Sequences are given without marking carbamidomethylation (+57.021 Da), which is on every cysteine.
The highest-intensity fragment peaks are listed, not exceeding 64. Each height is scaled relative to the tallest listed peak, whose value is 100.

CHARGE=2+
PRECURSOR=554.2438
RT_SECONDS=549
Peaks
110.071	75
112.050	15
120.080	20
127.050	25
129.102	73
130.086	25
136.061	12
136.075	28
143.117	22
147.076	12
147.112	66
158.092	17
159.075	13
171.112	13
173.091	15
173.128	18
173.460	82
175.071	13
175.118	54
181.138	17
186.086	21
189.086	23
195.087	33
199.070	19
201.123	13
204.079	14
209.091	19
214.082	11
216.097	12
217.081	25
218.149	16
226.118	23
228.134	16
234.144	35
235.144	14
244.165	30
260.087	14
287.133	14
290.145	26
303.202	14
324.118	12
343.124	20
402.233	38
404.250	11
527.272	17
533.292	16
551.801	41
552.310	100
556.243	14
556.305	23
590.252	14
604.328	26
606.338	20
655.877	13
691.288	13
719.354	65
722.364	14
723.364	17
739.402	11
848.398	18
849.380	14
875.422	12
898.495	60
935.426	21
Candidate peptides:
- GDSEDAETGVK (confident)
Molecular formula: C43H70N12O22
Calculated mass: 1106.4728 Da
Observed mass: 1106.473 Da
What each peak is: 129.102 = y(1)-H2O, 130.086 = y(1)-NH3, 147.112 = y(1), 260.087 = b(3), 303.202 = y(3), 404.250 = y(4), 533.292 = y(5), 604.328 = y(6), 719.354 = y(7), 848.398 = y(8), 935.426 = y(9)

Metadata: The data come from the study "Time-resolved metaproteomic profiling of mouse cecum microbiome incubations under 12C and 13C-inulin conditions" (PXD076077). Digestion of the proteins employed trypsin. Fragmentation was carried out by HCD, with Orbitrap Fusion as the instrument.